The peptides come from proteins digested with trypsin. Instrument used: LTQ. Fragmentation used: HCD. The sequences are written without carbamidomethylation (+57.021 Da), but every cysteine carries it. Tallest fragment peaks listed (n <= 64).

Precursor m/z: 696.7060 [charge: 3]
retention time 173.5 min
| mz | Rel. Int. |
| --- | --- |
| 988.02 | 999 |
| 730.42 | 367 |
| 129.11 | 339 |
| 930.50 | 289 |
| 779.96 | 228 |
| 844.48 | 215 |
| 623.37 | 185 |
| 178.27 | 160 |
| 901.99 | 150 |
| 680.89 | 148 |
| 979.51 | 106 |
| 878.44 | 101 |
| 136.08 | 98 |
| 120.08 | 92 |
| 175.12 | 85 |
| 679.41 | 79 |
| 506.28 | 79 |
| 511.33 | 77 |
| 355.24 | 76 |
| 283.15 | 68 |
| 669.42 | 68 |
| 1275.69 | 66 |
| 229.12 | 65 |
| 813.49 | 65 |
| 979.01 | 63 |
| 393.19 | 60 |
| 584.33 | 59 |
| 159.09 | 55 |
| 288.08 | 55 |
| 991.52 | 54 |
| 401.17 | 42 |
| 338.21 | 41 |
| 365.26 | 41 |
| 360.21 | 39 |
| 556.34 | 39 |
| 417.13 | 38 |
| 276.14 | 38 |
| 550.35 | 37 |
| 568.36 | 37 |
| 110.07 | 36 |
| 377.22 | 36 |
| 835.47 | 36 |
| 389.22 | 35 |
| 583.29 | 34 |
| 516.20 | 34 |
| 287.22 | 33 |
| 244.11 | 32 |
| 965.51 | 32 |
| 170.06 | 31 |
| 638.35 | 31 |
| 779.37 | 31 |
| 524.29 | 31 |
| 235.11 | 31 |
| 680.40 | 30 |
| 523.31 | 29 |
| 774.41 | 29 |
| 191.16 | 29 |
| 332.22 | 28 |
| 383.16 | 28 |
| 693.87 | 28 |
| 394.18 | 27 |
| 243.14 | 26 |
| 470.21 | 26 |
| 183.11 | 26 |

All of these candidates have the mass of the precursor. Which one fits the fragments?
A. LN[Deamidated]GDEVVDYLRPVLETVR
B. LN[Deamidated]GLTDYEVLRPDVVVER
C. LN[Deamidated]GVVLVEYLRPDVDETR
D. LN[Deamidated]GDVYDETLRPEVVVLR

Answer A: LN[Deamidated]GDEVVDYLRPVLETVR. Matched b and y ions stand at 12 for A, 5 for B, 5 for C and 7 for D.

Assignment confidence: 0.99
Fragment assignments: 988.02 y17++; 730.42 y12++; 930.50 y16++; 779.96 y13++; 844.48 y14++; 623.37 y10++; 901.99 y15++; 680.89 y11++; 979.51 y17-NH3++; 136.08 imm. Y; 175.12 y1; 229.12 b2; 813.49 y7; 979.01 y17-H2O++; 288.08 internal N[Deamidated]GD; 401.17 b4; 417.13 internal N[Deamidated]GDE; 835.47 y14-H2O++; 383.16 b4-H2O; 243.14 internal LE